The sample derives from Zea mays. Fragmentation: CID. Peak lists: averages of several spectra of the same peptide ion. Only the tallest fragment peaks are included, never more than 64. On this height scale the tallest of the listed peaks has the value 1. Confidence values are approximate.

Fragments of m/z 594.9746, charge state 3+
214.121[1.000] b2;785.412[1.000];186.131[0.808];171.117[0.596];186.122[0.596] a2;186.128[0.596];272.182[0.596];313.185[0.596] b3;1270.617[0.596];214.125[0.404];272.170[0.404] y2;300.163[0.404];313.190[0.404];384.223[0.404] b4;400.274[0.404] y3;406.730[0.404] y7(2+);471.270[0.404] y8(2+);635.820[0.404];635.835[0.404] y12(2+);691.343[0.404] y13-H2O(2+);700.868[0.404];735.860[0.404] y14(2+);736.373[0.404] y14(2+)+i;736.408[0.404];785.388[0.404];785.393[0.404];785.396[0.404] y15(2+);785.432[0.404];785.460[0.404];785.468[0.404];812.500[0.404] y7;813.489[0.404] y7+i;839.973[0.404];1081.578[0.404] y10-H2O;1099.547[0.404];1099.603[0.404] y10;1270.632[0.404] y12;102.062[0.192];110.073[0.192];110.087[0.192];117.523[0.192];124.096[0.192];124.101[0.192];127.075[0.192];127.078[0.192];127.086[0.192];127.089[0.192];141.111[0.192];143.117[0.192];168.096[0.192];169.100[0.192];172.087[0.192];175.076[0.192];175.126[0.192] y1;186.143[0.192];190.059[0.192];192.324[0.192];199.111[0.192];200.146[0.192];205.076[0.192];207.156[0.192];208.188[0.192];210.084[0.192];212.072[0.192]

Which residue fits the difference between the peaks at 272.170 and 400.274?
Observed difference: 128.104. Matching residue: lysine (K). Residue mass: 128.095.

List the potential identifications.
NVVAEGNGTEGNQLKPR, confident, 99%

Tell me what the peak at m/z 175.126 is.
The peak at m/z 175.126 is y1: the last residue (R), charge 1+.

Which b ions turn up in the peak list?
b2, b3 and b4.

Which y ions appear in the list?
y1, y2, y3, y7, y8, y10, y12, y14 and y15.